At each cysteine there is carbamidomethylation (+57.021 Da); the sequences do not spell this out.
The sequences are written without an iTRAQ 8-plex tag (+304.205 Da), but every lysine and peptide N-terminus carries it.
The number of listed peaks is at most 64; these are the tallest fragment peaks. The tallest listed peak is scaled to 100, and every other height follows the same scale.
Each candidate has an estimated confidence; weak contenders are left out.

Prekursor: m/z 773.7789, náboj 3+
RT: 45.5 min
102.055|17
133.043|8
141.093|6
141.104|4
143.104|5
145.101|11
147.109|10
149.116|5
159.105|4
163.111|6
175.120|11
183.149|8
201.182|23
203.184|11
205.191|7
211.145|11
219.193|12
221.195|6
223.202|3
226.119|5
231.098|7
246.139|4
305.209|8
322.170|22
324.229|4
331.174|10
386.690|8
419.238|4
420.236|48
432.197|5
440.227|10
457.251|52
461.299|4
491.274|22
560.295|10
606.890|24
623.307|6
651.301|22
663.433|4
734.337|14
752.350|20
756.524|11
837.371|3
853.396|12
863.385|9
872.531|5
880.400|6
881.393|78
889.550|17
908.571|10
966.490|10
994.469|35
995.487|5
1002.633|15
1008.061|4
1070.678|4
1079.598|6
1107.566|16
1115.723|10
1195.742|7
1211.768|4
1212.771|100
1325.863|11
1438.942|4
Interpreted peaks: 102.06 = E immonium | 133.04 = C(cam) immonium | 175.12 = y1 | 183.15 = LP-CO internal | 211.15 = LP internal | 226.12 = PQ internal | 231.10 = TE internal | 324.23 = LLP internal | 420.24 = b1 | 440.23 = y4-NH3 | 457.25 = y4 | 491.27 = b2 | 606.89 = y8++ | 623.31 = a3 | 651.30 = b3 | 663.43 = y9++ | 734.34 = b4-H2O | 752.35 = b4 | 756.52 = PLIK internal | 853.40 = a5 | 863.39 = b5-H2O | 872.53 = y5-NH3 | 881.39 = b5 | 889.55 = y5 | 966.49 = a6 | 994.47 = b6 | 1002.63 = y6 | 1107.57 = b7 | 1115.72 = y7 | 1195.74 = y8-NH3 | 1212.77 = y8 | 1325.86 = y9 | 1438.94 = y10
Putative peptide: DACTELLPLIKPQGR
Probability correct: 99%
Next best: none found
Monoisotopic mass: 2318.3242 Da
Precursor mass error: -4.0 ppm
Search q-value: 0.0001
Measured neutral mass: 2318.315 Da
Stretches of unproven order: P12-G14

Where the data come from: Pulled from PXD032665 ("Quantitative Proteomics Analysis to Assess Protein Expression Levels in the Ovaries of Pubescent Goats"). Species sampled: Capra hircus. Experimental condition: strain: Anhui white goat; material: ovary; itraq mix: prepubertal and pubertal ovaries. Proteins were subjected to digestion with trypsin. Instrument | Q Exactive HF.